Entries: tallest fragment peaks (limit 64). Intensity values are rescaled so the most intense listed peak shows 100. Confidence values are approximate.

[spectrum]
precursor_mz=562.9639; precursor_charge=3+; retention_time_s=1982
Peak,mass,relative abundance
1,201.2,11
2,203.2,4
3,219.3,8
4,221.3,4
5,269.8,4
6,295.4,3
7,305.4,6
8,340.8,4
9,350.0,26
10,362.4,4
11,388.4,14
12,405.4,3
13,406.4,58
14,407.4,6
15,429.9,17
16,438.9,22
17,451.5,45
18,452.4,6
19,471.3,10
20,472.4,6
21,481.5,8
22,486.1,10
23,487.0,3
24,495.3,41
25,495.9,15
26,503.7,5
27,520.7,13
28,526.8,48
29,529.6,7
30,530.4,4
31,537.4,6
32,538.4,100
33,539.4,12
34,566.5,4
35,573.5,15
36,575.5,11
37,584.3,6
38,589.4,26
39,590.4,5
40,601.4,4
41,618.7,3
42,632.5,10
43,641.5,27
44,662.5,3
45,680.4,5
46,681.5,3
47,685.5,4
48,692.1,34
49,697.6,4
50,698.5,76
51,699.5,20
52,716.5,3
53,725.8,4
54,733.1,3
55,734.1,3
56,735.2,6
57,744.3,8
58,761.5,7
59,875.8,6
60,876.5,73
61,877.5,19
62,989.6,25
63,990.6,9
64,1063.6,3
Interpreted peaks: 451.5 -> y1, 538.4 -> y2, 269.8 -> y2^2, 698.5 -> y3, 350.0 -> y3^2, 641.5 -> y8^2, 632.5 -> b3, 761.5 -> b4, 876.5 -> b5, 438.9 -> b5^2, 989.6 -> b6, 495.3 -> b6^2, 575.5 -> b7^2, 680.4 -> y3-H2O, 429.9 -> b5-H2O^2, 406.4 -> y4^2 or b1, 452.4 -> y1+i, 539.4 -> y2+i, 699.5 -> y3+i, 877.5 -> b5+i, 990.6 -> b6+i
Matches:
  [+304.2054]-TPEEDLC[+57.0215]SK[+304.2054] 99%
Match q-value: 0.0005; Protein: Large ribosomal subunit protein bL28m (Mrpl28, A0A8I6AFT9); Position in protein: 148-156; Precursor neutral mass: 1685.870 Da

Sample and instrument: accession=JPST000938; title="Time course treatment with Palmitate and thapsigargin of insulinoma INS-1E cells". The biological source of the sample is Rattus rattus. Sample conditions: material: INS-1E insulinoma cells; strain: INS-1E. The protease used was trypsin. These are CID spectra acquired on LTQ Orbitrap Velos. The fragment scans are low resolution (about ±0.5 m/z).